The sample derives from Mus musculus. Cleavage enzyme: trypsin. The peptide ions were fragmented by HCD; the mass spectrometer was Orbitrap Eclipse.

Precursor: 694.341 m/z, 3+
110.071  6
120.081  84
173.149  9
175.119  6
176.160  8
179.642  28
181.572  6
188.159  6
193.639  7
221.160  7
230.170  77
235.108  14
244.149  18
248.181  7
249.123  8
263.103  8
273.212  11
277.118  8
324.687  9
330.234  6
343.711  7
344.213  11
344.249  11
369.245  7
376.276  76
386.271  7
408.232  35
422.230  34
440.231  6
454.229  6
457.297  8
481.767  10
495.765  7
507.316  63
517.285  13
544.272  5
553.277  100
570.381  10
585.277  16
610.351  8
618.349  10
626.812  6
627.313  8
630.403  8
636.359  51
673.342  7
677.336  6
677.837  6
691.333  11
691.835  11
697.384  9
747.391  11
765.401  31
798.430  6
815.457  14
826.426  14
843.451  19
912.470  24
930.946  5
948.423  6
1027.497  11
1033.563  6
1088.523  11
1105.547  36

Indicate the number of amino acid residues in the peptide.
Number of residues: 13.

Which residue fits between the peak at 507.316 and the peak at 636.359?
Delta = 129.043; match: glutamate (E) (residue mass 129.043).

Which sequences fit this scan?
[+229.1629]-RM[+15.9949]TGSEFDFEEMK[+229.1629]
Conf.: 99%

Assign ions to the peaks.
- immonium F, 120.081
- tag ion, 230.170
- y1, 376.276
- y2, 507.316
- y3, 636.359
- b8-CH4SO, 1105.547
- y4, 765.401
- y5, 912.470
- b6-CH4SO, 843.451
- b8++, 585.277
- y6, 1027.497
- y4-H2O, 747.391
- y3-H2O, 618.349
- b1++, 193.639
- b1, 386.271
- b6++, 454.229

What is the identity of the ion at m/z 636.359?
The annotation at m/z 636.359 is y3, which stands for the last 3 residues (EMK), charge 1+.

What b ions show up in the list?
b1, b6 and b8.

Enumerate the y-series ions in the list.
y1, y2, y3, y4, y5 and y6.

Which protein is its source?
Rab GDP dissociation inhibitor beta (Gdi2, Q61598), residues 423 to 435.